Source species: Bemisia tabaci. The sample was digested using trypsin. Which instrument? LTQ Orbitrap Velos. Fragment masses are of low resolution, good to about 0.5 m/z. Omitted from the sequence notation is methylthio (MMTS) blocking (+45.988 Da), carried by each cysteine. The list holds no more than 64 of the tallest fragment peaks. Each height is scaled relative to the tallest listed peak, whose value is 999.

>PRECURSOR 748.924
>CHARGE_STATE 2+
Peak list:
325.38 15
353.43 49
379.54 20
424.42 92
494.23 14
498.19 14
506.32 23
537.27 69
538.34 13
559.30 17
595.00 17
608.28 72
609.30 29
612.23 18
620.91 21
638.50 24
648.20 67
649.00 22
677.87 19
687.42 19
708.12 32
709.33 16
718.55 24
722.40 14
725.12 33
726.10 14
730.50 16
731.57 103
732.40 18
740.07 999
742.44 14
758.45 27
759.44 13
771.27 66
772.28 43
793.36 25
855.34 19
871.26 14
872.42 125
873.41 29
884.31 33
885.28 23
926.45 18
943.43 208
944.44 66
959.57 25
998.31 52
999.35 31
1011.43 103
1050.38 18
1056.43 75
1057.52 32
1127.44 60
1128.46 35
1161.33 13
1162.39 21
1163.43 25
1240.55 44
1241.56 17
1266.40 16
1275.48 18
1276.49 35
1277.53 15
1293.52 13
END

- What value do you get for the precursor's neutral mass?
  The expression (m/z − 1.00728) × 2 evaluates to 1495.833 Da.

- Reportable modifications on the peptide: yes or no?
  No, none to report.

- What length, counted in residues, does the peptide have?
  14 residues long.

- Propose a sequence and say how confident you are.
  {"QQIALANAQELLGK": 0.99}

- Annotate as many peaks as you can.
  740.07 precursor-H2O 2+; 943.43 y9; 872.42 y8; 1056.43 y10; 608.28 b6-NH3; 537.27 b5-NH3; 944.44 y9 isotope; 1127.44 y11; 1240.55 y12; 1128.46 y11 isotope; 1276.49 b12-NH3; 1057.52 y10 isotope; 609.30 b6-NH3 isotope; 873.41 y8 isotope; 758.45 y7; 1163.43 b11-NH3; 793.36 b8-NH3; 1162.39 b11-H2O; 620.91 y12 2+; 379.54 y7 2+; 1241.56 y12 isotope; 1277.53 b12-NH3 isotope; 538.34 b5-NH3 isotope; 759.44 y7 isotope

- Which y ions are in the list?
  y7, y8, y9, y10, y11 and y12.